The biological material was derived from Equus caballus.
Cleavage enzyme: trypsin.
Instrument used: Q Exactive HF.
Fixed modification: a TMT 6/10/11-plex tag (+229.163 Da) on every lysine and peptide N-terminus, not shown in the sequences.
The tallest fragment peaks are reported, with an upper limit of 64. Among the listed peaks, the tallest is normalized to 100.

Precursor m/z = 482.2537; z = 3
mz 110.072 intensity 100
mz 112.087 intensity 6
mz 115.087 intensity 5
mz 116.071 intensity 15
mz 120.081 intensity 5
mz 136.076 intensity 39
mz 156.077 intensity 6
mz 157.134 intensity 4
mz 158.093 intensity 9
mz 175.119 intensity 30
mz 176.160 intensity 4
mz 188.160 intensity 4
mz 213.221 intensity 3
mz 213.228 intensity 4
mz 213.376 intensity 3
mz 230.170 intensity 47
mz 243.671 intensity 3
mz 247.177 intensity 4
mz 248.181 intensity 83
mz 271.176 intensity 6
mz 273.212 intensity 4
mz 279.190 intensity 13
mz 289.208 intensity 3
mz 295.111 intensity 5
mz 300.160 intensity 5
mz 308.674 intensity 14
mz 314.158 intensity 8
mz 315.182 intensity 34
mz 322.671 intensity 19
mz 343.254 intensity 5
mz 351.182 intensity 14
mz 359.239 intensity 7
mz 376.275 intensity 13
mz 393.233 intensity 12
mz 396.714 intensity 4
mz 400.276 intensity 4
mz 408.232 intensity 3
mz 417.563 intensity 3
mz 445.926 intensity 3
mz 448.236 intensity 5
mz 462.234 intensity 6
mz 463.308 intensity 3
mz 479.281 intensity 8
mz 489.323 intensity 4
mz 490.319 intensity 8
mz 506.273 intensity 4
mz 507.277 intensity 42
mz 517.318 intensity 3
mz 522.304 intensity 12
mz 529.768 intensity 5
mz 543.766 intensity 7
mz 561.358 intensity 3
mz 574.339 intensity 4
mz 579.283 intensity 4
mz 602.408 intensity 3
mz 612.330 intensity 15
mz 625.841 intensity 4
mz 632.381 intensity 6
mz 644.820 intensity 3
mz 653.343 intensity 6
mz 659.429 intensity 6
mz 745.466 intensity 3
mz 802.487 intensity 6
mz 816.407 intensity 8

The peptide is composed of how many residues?
Number of residues: 9.

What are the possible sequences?
RQDYMYALR
How sure: 0.99
Runners-up: none close

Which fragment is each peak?
112.09 [immonium R-NH3], 136.08 [immonium Y], 158.09 [y1-NH3], 175.12 [y1], 230.17 [cleaved tag], 271.18 [y2-NH3], 315.18 [b3 2+], 359.24 [y3], 396.71 [b4 2+], 462.23 [b5 2+], 522.30 [y4], 543.77 [b6 2+], 579.28 [b7 2+], 612.33 [b3-NH3], 653.34 [y5], 816.41 [y6]

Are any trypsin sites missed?
Yes, 1; the enzyme did not cut after R1.

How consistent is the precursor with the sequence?
Theory gives m/z 482.2571; the error is then -7.1 ppm.

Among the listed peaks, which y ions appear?
y1, y3, y4, y5 and y6.